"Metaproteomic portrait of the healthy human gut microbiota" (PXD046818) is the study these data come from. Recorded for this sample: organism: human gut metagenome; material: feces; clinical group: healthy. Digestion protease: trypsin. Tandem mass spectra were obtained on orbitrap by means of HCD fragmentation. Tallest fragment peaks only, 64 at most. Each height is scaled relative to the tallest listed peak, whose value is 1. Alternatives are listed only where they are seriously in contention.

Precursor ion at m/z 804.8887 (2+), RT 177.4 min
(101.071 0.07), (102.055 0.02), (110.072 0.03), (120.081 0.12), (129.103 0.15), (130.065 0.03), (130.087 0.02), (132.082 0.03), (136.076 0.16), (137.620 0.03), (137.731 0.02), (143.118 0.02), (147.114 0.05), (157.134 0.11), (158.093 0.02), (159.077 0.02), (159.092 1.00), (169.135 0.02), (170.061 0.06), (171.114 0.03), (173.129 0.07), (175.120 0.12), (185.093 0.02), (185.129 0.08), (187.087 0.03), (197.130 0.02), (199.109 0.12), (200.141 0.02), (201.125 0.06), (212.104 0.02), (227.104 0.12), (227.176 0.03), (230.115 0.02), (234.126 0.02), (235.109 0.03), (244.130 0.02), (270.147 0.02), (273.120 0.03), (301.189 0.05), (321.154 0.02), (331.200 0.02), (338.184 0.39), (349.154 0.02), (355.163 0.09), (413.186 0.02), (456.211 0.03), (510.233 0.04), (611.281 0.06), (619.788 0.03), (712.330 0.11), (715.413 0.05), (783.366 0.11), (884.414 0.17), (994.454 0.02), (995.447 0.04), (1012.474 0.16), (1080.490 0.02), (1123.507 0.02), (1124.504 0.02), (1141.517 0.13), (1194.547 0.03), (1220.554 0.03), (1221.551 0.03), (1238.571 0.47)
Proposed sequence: ALWPEQTATTGDYR (99%)
Elemental formula: C71H105N19O24; Theoretical neutral mass: 1607.7580 Da; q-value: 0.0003; Residues whose order the peaks leave open: A1-L2, G11-D12
Peak assignments: Imm-Q 101.071, Imm-E 102.055, Imm-Y 136.076, a2 157.134, y1-NH3 158.093, int(TG) 159.077, Imm-W 159.092, y1 175.120, b2 185.129, int(PE-CO) 199.109, int(QT-H2O) 212.104, int(PE) 227.104, int(QT) 230.115, y2-NH3 321.154, y2 338.184, int(PEQ) 355.163, int(WPE) 413.186, int(PEQT) 456.211, y4 510.233, y5 611.281, y11++ 619.788, y6 712.330, y7 783.366, y8 884.414, y9-H2O 994.454, y9-NH3 995.447, y9 1012.474, y10-H2O 1123.507, y10-H2O M+1 1124.504, y10 1141.517, y11-H2O 1220.554, y11-NH3 1221.551, y11 1238.571